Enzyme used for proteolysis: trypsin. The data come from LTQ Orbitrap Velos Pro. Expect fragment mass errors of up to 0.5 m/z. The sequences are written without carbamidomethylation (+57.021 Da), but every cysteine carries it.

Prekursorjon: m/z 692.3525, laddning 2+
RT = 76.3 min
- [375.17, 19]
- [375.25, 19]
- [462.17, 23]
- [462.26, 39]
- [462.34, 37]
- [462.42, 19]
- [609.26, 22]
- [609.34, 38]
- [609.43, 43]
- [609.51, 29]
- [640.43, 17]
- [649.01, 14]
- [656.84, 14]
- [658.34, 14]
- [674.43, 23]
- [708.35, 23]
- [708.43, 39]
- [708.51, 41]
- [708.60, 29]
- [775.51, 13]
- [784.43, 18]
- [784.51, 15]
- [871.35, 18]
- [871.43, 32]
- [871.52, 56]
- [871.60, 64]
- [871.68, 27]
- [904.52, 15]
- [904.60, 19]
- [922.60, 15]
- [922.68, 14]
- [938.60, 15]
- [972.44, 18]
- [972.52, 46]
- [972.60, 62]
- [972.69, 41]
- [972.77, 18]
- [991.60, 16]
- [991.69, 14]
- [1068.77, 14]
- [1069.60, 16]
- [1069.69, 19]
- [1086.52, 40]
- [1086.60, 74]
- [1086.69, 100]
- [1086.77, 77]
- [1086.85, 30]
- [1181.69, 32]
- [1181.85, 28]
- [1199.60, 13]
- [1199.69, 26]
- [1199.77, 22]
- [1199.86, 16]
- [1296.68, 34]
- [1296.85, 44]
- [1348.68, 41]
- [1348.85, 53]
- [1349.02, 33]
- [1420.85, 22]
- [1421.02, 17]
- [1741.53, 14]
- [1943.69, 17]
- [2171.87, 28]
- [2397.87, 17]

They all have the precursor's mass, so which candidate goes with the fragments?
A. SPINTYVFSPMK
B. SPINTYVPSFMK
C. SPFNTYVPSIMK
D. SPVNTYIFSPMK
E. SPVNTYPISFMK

A, namely SPINTYVFSPMK.

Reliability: 99%
Ions assigned: 375.25 -> y3; 462.26 -> y4; 609.43 -> y5; 649.01 -> y11++; 658.34 -> b6-H2O; 708.51 -> y6; 775.51 -> b7; 871.60 -> y7; 904.60 -> b8-H2O; 922.60 -> b8; 972.60 -> y8; 991.60 -> b9-H2O; 1068.77 -> y9-H2O; 1069.69 -> y9-NH3; 1086.69 -> y9; 1181.85 -> y10-H2O; 1199.69 -> y10; 1296.85 -> y11